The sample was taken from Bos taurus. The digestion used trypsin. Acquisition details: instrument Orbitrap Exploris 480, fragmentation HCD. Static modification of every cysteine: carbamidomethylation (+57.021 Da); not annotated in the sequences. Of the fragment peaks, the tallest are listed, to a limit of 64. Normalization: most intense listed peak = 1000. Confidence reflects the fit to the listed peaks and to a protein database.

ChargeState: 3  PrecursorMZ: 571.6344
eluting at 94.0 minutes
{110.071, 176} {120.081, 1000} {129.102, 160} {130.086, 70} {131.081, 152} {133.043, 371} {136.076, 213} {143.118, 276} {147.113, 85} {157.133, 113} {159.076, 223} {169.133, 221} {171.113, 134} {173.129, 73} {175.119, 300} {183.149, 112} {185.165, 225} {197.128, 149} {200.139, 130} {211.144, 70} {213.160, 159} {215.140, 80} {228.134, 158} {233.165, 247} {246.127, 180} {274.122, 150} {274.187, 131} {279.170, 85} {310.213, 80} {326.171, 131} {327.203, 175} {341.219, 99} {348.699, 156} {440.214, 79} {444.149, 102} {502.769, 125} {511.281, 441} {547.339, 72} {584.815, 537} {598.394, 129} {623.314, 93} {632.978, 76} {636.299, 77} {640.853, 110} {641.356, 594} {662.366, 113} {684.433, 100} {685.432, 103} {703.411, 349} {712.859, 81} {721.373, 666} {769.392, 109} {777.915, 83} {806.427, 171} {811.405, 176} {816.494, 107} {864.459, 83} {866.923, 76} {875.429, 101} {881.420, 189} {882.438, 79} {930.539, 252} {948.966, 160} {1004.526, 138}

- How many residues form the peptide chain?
  14 residues in total.

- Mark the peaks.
  immonium H	110.071
immonium F	120.081
a2	131.081
immonium C(cam)	133.043
GL-CO internal	143.118
b2	159.076
GL internal	171.113
y1	175.119
PL-CO internal	183.149
PL internal	211.144
LC-CO internal	246.127
LC internal	274.122
PLD internal	326.171
y5^2+	348.699
y8-NH3^2+	502.769
y8^2+	511.281
y9^2+	584.815
y10^2+	641.356
y11-NH3^2+	712.859
y11^2+	721.373
y12^2+	777.915
y13^2+	806.427
y8-NH3	1004.526

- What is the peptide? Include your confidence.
  TGLCLFPLDEVHRR, probability 0.99

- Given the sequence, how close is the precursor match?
  Error in ppm: -0.8 (calculated m/z 571.6349).

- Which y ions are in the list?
  y1, y5, y8, y9, y10, y11, y12 and y13.